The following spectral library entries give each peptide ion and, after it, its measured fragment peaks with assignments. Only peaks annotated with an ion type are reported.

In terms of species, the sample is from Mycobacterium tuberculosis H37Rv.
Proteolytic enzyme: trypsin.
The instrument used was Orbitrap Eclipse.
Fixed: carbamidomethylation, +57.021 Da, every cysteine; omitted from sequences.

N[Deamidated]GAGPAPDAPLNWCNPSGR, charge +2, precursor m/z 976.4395
169.098 7 int PA
213.087 7 int PD
226.119 13 int AGP
284.125 17 int APD
380.157 6 b5-H2O
381.176 6 int PAPD
416.227 34 y4
441.209 6 a6
451.196 26 b6-H2O
469.206 19 b6
530.268 14 y5
600.782 8 y10²⁺
636.302 7 y11²⁺
690.303 27 y6
742.343 35 y13²⁺
752.328 6 b9
826.395 8 y15²⁺
854.893 9 y16²⁺
876.380 19 y7
990.424 18 y8
1200.559 100 y10
1271.593 40 y11
1386.616 10 y12
1483.674 60 y13
Est. probability: 98%

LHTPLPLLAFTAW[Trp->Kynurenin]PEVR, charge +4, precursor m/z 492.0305
120.080 19 imm. F
175.119 8 y1
183.149 9 int PL-CO
211.145 7 int PL
250.644 12 y4²⁺
251.149 14 b2
274.188 23 y2
330.197 14 b6²⁺
352.197 9 b3
386.737 5 b7²⁺
403.232 7 y3
443.287 9 b8²⁺
449.251 5 b4
478.799 9 b9²⁺
483.256 6 y4-NH3
500.283 100 y4
544.326 13 b5-H2O
562.335 28 b5
690.354 12 y5
754.460 11 b7-H2O
761.397 9 y6
772.474 14 b7
862.442 11 y7
885.560 6 b8
956.582 7 b9
957.590 7 b9 13C
1009.497 5 y8
Est. probability: 90%